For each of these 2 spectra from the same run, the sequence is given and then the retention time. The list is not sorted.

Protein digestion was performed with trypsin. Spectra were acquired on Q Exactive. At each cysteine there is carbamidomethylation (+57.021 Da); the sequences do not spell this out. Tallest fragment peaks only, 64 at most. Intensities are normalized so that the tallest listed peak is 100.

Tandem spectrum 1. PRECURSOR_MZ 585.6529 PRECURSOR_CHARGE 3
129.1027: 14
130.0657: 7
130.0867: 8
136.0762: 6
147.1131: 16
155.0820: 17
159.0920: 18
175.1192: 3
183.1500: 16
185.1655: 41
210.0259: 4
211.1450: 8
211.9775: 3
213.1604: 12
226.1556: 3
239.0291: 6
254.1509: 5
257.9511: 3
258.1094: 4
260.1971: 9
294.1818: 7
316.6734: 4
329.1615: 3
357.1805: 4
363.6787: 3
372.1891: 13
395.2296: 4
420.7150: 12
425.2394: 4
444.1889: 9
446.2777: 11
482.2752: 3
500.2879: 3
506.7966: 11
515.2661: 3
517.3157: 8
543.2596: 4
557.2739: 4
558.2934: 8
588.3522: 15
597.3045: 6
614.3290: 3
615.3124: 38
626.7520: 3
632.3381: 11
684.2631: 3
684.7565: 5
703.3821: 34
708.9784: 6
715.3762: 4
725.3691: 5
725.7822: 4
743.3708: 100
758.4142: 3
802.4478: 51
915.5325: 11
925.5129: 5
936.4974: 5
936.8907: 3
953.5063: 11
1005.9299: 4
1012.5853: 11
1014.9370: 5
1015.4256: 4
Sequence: ERLTDQPLVDAAWLK
P(correct): 0.99
Runners-up: nothing close
Fragment matches:
129.1027: 14 <y1-H2O>
130.0657: 7 <?>
130.0867: 8 <y1-NH3>
136.0762: 6 <?>
147.1131: 16 <y1>
155.0820: 17 <?>
159.0920: 18 <imm(W)>
175.1192: 3 <?>
183.1500: 16 <int(PL-CO)>
185.1655: 41 <int(LV-CO)>
210.0259: 4 <?>
211.1450: 8 <int(PL)>
211.9775: 3 <?>
213.1604: 12 <int(LV)>
226.1556: 3 <?>
239.0291: 6 <?>
254.1509: 5 <?>
257.9511: 3 <?>
258.1094: 4 <int(DAA)>
260.1971: 9 <y2>
294.1818: 7 <?>
316.6734: 4 <?>
329.1615: 3 <int(AAW)>
357.1805: 4 <int(VDAA)>
363.6787: 3 <b6-NH3(2+)>
372.1891: 13 <b6(2+)>
395.2296: 4 <?>
420.7150: 12 <b7(2+)>
425.2394: 4 <int(PLVD)>
444.1889: 9 <int(DAAW)>
446.2777: 11 <y3>
482.2752: 3 <b4-H2O>
500.2879: 3 <b4>
506.7966: 11 <y9(2+)>
515.2661: 3 <?>
517.3157: 8 <y4>
543.2596: 4 <?>
557.2739: 4 <?>
558.2934: 8 <?>
588.3522: 15 <y5>
597.3045: 6 <b5-H2O>
614.3290: 3 <?>
615.3124: 38 <b5>
626.7520: 3 <?>
632.3381: 11 <?>
684.2631: 3 <?>
684.7565: 5 <?>
703.3821: 34 <y6>
708.9784: 6 <?>
715.3762: 4 <a6>
725.3691: 5 <?>
725.7822: 4 <?>
743.3708: 100 <b6>
758.4142: 3 <?>
802.4478: 51 <y7>
915.5325: 11 <y8>
925.5129: 5 <a8>
936.4974: 5 <?>
936.8907: 3 <?>
953.5063: 11 <b8>
1005.9299: 4 <?>
1012.5853: 11 <y9>
1014.9370: 5 <?>
1015.4256: 4 <?>
RT: 112.9 min

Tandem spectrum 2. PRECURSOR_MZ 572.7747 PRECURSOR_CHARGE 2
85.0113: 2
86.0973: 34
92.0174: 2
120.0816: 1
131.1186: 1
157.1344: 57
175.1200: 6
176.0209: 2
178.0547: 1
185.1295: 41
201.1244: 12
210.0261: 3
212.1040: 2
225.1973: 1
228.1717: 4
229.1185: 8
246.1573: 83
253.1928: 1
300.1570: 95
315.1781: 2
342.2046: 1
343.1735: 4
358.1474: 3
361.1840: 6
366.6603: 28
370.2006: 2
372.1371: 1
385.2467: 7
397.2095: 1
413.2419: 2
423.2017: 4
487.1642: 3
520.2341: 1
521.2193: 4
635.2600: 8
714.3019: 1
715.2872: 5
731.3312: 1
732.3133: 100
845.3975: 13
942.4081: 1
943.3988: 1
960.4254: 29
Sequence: ALDLPNCN[+0.9840]AR
P(correct): 0.99
Runners-up: nothing close
Fragment matches:
85.0113: 2 <?>
86.0973: 34 <imm(L/I)>
92.0174: 2 <?>
120.0816: 1 <?>
131.1186: 1 <?>
157.1344: 57 <a2>
175.1200: 6 <y1>
176.0209: 2 <?>
178.0547: 1 <?>
185.1295: 41 <b2>
201.1244: 12 <int(LD-CO)>
210.0261: 3 <?>
212.1040: 2 <int(PN)>
225.1973: 1 <?>
228.1717: 4 <?>
229.1185: 8 <int(LD)>
246.1573: 83 <y2>
253.1928: 1 <?>
300.1570: 95 <b3>
315.1781: 2 <?>
342.2046: 1 <int(LDL)>
343.1735: 4 <y3-H2O>
358.1474: 3 <y6-NH3(2+)>
361.1840: 6 <y3>
366.6603: 28 <y6(2+)>
370.2006: 2 <?>
372.1371: 1 <int(PNC)>
385.2467: 7 <a4>
397.2095: 1 <?>
413.2419: 2 <b4>
423.2017: 4 <y7(2+)>
487.1642: 3 <int(PNCN[+0.9840])>
520.2341: 1 <?>
521.2193: 4 <y4>
635.2600: 8 <y5>
714.3019: 1 <?>
715.2872: 5 <y6-NH3>
731.3312: 1 <?>
732.3133: 100 <y6>
845.3975: 13 <y7>
942.4081: 1 <y8-H2O>
943.3988: 1 <y8-NH3>
960.4254: 29 <y8>
RT: 64.8 min